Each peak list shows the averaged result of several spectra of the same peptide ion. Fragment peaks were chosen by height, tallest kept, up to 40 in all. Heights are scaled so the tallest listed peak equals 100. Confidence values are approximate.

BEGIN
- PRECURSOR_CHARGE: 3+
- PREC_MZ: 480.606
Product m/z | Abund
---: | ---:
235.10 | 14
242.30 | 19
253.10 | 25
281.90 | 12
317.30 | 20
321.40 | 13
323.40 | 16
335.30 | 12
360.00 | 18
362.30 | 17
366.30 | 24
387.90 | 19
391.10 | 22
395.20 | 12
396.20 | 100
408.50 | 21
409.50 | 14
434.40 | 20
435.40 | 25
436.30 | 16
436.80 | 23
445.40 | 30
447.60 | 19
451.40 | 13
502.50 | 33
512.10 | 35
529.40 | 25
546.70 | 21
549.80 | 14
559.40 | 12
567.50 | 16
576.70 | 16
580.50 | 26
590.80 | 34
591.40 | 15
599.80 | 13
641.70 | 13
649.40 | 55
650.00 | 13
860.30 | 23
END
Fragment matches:
253.10 y2
366.30 y3
580.50 y5
396.20 y7 2+
599.80 y10 2+
242.30 b2
502.50 b4
649.40 b5
235.10 y2-H2O
Leading candidate: LQFLFPNLTIPH
Chance of being right: 99%
Organism: Schizosaccharomyces pombe; Order not shown by the fragments: L1-Q2, F3-L4, P6-N7, L8-T9, P11-H12

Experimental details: Sample organism: Schizosaccharomyces pombe. Fragmented using CID. Fragments were measured at unit resolution, so match them within 0.5 m/z.